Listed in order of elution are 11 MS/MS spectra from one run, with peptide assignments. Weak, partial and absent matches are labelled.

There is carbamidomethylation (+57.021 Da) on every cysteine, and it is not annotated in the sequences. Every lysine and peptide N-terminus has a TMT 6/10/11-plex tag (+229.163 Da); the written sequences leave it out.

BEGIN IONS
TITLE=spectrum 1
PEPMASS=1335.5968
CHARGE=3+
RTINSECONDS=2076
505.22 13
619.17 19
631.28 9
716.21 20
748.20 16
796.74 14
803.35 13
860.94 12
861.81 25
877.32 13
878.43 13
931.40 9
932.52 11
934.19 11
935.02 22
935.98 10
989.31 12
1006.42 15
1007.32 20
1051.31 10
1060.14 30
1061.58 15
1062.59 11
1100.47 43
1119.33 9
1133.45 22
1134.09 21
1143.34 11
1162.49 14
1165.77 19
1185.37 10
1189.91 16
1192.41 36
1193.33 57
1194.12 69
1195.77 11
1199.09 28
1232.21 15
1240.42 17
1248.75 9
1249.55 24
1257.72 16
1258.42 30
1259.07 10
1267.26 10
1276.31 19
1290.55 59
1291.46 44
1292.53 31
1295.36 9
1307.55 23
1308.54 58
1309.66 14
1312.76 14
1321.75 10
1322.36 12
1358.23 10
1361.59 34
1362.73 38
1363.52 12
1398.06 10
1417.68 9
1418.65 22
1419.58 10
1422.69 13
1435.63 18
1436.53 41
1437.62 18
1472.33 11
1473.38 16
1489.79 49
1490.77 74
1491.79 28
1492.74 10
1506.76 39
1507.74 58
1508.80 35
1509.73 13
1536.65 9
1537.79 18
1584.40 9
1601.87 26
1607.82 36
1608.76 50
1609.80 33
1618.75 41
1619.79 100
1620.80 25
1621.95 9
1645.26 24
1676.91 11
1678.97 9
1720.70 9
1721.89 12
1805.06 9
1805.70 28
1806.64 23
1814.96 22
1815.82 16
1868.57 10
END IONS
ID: EDIESQETEAQEGEDDTFLTAQDGEEEENEK as its M+2 isotope, fair, 65%; else EDIESQ[+0.9840]ETEAQEGEDDTFLTAQDGEEEENEK as its M+1 isotope, speculative, 30%
Assignments for the leading candidate: 505.22 [y2], 619.17 [y3], 716.21 [b4], 748.20 [y4], 803.35 [b5], 860.94 [y13++], 877.32 [y5], 931.40 [b6], 1006.42 [y6], 1100.47 [y17++], 1192.41 [y8], 1193.33 [y19++], 1257.72 [y20++], 1290.55 [b9], 1291.46 [b9 isotope], 1307.55 [y9], 1321.75 [y21++], 1361.59 [b10], 1417.68 [y10-H2O], 1418.65 [y10-NH3], 1419.58 [y10-NH3 isotope], 1435.63 [y10], 1472.33 [y24++], 1489.79 [b11], 1506.76 [y11], 1536.65 [y25++], 1607.82 [y12], 1618.75 [b12], 1720.70 [y13], 1721.89 [y13 isotope]

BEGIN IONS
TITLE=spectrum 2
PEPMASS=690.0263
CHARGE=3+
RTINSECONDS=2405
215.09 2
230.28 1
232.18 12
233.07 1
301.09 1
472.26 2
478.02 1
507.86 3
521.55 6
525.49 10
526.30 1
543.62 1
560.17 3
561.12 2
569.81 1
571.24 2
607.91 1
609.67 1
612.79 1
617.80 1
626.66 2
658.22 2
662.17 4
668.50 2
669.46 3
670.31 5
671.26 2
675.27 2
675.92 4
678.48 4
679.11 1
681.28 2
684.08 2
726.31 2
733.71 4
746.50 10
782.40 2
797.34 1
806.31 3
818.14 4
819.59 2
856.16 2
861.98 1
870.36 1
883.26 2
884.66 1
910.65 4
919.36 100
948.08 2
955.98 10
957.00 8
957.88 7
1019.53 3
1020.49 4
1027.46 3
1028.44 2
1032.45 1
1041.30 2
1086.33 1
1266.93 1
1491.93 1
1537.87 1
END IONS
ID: AGNVVYGEPIAAGLGTDGR, carrying a sodium ion in place of a proton (+21.982 Da) at an undetermined site, tentative, 40%
Assignments: 232.18 [y2], 571.24 [b4], 626.66 [b10++], 662.17 [b11++], 670.31 [b5], 671.26 [b5 isotope], 746.50 [y8], 919.36 [b17++], 1027.46 [y11], 1028.44 [y11 isotope]

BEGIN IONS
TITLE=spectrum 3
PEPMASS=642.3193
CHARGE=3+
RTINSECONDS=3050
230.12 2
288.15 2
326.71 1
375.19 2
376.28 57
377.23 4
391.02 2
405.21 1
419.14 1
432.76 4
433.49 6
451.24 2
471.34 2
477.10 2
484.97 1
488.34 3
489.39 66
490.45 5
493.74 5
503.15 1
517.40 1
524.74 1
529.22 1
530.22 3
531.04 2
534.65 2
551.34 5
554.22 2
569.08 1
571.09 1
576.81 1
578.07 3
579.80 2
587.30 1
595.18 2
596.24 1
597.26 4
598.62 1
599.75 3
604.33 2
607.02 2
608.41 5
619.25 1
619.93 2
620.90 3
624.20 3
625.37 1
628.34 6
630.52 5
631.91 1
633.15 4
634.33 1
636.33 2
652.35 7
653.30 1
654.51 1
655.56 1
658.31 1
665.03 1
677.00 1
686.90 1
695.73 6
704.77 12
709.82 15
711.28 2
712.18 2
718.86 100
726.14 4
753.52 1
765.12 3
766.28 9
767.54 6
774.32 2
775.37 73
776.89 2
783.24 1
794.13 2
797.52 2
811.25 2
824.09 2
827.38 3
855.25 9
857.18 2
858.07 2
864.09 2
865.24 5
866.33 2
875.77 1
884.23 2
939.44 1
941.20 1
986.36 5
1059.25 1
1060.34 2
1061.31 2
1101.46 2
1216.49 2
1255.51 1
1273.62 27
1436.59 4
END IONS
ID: FGYEEMDN[+0.9840]GYLK, firm, 99%
Assignments: 376.28 [y1], 489.39 [y2], 490.45 [y2 isotope], 493.74 [b6++], 551.34 [b7++], 597.26 [b3], 599.75 [b8-H2O++], 628.34 [b9-H2O++], 652.35 [y3], 653.30 [y3 isotope], 709.82 [b10-H2O++], 718.86 [b10++], 726.14 [b4], 827.38 [a5], 855.25 [b5], 986.36 [b6], 1273.62 [b9], 1436.59 [b10]

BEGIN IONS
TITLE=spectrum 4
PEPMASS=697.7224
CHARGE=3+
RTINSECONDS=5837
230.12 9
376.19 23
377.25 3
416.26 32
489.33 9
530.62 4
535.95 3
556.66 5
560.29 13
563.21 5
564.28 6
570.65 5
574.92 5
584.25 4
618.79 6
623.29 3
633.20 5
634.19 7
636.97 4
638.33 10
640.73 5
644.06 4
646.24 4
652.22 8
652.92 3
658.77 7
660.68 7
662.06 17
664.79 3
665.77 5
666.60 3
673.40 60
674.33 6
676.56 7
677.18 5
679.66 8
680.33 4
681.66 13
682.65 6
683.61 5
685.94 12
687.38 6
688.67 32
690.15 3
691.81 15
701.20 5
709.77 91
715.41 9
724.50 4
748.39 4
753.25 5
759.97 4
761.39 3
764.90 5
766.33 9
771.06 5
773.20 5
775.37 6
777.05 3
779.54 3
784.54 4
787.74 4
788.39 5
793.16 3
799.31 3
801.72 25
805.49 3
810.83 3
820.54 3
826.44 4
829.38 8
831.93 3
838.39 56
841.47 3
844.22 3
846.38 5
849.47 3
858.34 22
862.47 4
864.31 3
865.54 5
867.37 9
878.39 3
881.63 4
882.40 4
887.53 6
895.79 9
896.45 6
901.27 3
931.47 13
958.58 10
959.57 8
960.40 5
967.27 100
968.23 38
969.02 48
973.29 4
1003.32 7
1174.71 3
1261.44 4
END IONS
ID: ADFVLAANSYDLAIK + a sodium ion in place of a proton (+21.982 Da) (site open), good, 90%
Assignments: 376.19 [y1], 377.25 [y1 isotope], 416.26 [b2], 489.33 [y2], 560.29 [y3], 563.21 [b3], 623.29 [y9++], 658.77 [y10++], 673.40 [y4], 674.33 [y4 isotope], 691.81 [precursor-H2O+++], 709.77 [b11++], 715.41 [y11++], 764.90 [y12++], 766.33 [b12++], 775.37 [b5], 801.72 [b13++], 838.39 [y13++], 846.38 [b6], 858.34 [b14++], 895.79 [y14++]

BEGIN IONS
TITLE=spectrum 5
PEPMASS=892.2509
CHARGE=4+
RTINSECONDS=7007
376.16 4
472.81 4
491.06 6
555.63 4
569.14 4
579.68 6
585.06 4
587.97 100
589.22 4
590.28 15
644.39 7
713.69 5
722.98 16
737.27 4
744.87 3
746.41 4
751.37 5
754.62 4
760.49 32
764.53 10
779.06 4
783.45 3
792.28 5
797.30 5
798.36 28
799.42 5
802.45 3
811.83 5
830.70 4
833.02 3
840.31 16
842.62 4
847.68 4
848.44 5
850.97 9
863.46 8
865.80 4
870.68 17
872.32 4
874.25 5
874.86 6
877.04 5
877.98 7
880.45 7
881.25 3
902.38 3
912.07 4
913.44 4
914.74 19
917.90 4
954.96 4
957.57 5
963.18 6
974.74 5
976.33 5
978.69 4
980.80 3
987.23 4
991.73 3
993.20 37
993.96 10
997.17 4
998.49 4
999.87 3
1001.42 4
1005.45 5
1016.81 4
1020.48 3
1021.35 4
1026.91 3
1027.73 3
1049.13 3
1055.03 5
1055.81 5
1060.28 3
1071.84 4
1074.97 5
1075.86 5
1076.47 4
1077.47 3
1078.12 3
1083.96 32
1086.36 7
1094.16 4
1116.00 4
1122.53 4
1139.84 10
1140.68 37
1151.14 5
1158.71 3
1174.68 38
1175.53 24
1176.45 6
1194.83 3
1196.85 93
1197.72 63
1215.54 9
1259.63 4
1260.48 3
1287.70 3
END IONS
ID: LVQQPQNASTFIN[+0.9840]RPALGILPPENFVDK, tentative, 40%; else LVQQPQN[+0.9840]ASTFINRPALGILPPENFVDK, speculative, 20%; else LVQQ[+0.9840]PQNASTFINRPALGILPPENFVDK, speculative, 10%; else LVQ[+0.9840]QPQNASTFINRPALGILPPENFVDK, speculative, 10%
Assignments for the leading candidate: 587.97 [y8++], 590.28 [y3], 914.74 [b14++], 1083.96 [b18++], 1139.84 [b19++], 1174.68 [y8], 1175.53 [y8 isotope], 1196.85 [b20++], 1287.70 [y9]

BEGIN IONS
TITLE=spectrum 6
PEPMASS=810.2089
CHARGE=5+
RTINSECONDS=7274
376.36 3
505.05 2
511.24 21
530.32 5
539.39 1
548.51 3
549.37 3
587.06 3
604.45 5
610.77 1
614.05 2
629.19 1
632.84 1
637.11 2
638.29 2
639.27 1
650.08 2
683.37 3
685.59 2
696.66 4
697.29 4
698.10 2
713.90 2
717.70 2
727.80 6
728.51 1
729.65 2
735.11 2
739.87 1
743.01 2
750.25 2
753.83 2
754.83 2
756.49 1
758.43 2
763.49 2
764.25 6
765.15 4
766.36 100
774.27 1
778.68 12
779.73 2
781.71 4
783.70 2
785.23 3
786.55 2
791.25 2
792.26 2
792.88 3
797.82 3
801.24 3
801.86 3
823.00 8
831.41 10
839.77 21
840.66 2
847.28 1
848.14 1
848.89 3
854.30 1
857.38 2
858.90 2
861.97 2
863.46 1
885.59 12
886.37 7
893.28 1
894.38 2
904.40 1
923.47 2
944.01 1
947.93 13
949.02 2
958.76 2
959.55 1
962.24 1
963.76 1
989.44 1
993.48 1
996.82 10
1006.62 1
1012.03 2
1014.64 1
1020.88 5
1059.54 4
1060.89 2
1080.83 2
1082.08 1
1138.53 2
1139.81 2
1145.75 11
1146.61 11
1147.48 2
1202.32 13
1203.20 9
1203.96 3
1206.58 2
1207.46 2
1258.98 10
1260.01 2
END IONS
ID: AALEQDMAFWYGPHWQEIIPCTPATQHYVK as its M+1 isotope, fair, 70%; else AALEQDMAFWYGPHWQEIIPCTPATQ[+0.9840]HYVK, speculative, 25%
Assignments for the leading candidate: 376.36 [y1], 638.29 [y3], 758.43 [y4-NH3], 766.36 [y11++], 778.68 [b11++], 831.41 [y19+++], 857.38 [b6], 885.59 [y5-H2O or y20+++], 947.93 [y21+++], 996.82 [y22+++], 1059.54 [b8], 1145.75 [b17++], 1202.32 [b18++], 1206.58 [b9], 1207.46 [b9 isotope], 1258.98 [b19++]

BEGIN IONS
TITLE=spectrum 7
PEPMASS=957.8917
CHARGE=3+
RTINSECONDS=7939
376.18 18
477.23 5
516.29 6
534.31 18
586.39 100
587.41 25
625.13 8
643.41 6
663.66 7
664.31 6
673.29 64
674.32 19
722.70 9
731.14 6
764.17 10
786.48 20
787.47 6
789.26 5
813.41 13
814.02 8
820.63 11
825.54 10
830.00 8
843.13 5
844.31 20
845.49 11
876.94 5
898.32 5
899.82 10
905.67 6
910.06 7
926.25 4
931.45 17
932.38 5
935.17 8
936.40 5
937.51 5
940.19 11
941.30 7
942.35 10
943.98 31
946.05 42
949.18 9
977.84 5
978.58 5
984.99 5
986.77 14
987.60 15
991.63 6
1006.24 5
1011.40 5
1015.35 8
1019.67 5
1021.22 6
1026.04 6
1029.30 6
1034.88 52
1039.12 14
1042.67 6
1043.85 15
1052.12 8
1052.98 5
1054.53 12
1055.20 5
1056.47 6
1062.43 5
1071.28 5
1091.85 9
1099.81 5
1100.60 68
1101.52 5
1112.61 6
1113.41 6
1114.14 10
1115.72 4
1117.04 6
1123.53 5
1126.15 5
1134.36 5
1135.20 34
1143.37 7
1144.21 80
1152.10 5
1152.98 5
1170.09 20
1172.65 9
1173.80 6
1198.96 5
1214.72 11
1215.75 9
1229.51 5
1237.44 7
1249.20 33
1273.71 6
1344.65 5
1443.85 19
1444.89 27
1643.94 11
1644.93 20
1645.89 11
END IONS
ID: LGGFGGAGVGGITAVTVNQSLLSPLK, firm, 99%
Assignments: 376.18 [y1], 586.39 [y3], 587.41 [y3 isotope], 643.41 [b5-H2O], 673.29 [y4], 674.32 [y4 isotope], 722.70 [b15++], 786.48 [y5], 787.47 [y5 isotope], 813.41 [b17-H2O++], 899.82 [y6], 943.98 [b19++], 986.77 [y7 or b20++], 1034.88 [b21-H2O++], 1043.85 [b21++], 1100.60 [b22++], 1172.65 [b12], 1173.80 [b12 isotope], 1249.20 [b25++], 1273.71 [b13], 1344.65 [b14], 1443.85 [b15], 1643.94 [b17]

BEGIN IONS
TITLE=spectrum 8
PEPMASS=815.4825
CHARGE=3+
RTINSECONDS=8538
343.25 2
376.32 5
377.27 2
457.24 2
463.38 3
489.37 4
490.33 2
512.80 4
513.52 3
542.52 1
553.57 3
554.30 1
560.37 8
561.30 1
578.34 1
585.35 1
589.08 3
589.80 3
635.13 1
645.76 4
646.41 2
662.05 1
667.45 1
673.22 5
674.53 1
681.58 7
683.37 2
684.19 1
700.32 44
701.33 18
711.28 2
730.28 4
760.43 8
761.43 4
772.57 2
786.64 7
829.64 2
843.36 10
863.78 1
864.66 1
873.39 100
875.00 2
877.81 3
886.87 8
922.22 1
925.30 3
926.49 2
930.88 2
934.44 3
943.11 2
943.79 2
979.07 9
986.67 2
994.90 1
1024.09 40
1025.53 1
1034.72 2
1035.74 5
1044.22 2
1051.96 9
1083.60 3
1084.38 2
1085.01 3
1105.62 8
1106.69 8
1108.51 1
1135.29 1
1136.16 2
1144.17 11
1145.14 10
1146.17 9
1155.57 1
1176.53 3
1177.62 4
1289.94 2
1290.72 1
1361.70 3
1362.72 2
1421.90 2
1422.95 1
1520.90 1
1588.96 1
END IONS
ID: unknown

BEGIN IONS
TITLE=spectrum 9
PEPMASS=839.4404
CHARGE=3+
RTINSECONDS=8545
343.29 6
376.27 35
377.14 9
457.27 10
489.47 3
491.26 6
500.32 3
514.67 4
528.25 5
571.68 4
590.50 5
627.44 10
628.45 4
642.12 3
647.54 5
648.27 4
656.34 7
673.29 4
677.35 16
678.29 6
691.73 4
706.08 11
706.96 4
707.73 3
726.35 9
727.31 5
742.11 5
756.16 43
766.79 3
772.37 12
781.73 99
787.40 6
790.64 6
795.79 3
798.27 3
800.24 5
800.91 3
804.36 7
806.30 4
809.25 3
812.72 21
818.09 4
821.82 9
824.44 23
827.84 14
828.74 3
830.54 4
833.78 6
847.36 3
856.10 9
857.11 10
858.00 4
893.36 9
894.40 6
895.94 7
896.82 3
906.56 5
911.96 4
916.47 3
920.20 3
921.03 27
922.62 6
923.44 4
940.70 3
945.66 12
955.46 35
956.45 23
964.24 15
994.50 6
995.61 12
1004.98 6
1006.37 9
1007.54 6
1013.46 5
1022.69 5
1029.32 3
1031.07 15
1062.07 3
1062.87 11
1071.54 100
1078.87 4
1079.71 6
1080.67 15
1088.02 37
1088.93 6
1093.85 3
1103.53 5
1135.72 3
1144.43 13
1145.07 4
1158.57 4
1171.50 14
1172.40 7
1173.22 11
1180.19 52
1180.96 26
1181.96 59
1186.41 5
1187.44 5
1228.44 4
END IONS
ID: LNAVVNDFWAEISESVDK with a sodium ion in place of a proton (+21.982 Da) (unlocalised), good, 90%
Assignments: 343.29 [b1], 376.27 [y1], 377.14 [y1 isotope], 457.27 [b2], 491.26 [y2], 500.32 [a3], 528.25 [b3], 627.44 [b4], 628.45 [b4 isotope], 677.35 [y4], 678.29 [y4 isotope], 726.35 [b5], 727.31 [b5 isotope], 756.16 [b11++], 772.37 [y11-H2O++], 781.73 [y11++], 806.30 [y5], 812.72 [b12++], 856.10 [b13++], 893.36 [y6], 894.40 [y6 isotope], 945.66 [y14++], 955.46 [b7], 956.45 [b7 isotope], 964.24 [b15++], 1006.37 [y7], 1007.54 [y7 isotope], 1088.02 [y17++], 1228.44 [y9]

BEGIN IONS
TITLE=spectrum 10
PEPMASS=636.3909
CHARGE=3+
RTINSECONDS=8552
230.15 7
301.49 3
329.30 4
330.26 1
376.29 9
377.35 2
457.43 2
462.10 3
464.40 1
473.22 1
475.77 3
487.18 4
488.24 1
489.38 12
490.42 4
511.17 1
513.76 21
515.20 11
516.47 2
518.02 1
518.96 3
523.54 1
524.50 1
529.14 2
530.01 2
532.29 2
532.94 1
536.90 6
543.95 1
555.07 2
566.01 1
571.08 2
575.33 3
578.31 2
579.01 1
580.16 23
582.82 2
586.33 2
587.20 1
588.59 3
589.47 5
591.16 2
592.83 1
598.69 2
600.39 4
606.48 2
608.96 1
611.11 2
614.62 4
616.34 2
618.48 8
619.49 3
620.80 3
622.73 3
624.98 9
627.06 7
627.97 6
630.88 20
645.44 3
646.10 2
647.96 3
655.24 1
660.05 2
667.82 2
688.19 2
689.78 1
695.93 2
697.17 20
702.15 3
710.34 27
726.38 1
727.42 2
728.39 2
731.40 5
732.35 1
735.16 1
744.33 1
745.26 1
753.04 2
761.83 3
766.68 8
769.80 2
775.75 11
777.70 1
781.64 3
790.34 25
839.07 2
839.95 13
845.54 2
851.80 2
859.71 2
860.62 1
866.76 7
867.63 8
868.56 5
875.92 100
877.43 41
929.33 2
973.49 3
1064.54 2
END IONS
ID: not identified

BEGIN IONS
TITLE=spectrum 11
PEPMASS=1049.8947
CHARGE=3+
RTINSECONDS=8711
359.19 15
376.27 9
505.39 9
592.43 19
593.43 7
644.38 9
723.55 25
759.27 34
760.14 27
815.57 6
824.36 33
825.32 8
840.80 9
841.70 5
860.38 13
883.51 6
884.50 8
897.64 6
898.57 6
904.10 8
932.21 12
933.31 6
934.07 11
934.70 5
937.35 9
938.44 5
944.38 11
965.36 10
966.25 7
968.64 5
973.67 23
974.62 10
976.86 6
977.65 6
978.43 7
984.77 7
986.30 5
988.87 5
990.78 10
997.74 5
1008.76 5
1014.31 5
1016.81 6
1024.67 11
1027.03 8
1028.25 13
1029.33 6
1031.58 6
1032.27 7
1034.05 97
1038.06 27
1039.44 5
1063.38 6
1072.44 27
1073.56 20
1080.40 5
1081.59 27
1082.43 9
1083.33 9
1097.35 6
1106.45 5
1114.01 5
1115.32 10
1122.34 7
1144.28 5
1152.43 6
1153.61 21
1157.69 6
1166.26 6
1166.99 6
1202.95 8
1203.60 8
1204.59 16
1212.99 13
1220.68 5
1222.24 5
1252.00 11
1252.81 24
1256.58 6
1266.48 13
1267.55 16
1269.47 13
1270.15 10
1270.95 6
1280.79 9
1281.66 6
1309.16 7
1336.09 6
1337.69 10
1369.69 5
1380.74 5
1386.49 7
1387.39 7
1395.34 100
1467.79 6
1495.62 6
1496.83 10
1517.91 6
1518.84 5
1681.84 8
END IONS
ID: TTSDLLLVMSNLYSLN[+0.9840]AGSLTMSEK, tentative, 50%; else TTSDLLLVMSNLYSLNAGSLTMSEK as its M+1 isotope, speculative, 30%; else TTSDLLLVMSN[+0.9840]LYSLNAGSLTMSEK, speculative, 5%
Assignments for the leading candidate: 359.19 [y1-NH3], 376.27 [y1], 505.39 [y2], 592.43 [y3], 593.43 [y3 isotope], 723.55 [y4], 759.27 [b12++], 824.36 [y5], 825.32 [y5 isotope], 840.80 [b13++], 860.38 [b6], 884.50 [b14++], 932.21 [b15-H2O++], 937.35 [y6], 938.44 [y6 isotope], 973.67 [b7], 974.62 [b7 isotope], 1024.67 [y7], 1034.05 [b17++], 1081.59 [y8], 1082.43 [y8 isotope], 1153.61 [b20-H2O++], 1203.60 [b9], 1212.99 [b21++], 1267.55 [y10], 1380.74 [y11], 1467.79 [y12], 1517.91 [b12], 1518.84 [b12 isotope]

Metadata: Sample organism: Mus musculus. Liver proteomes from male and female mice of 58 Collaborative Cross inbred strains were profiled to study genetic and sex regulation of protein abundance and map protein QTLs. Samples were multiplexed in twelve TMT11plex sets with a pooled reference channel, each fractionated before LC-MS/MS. Proteolysis was carried out with trypsin. Mass spectrometer: Orbitrap Fusion Lumos. Fragmentation method: CID. Fragment m/z values are accurate only to about 0.5.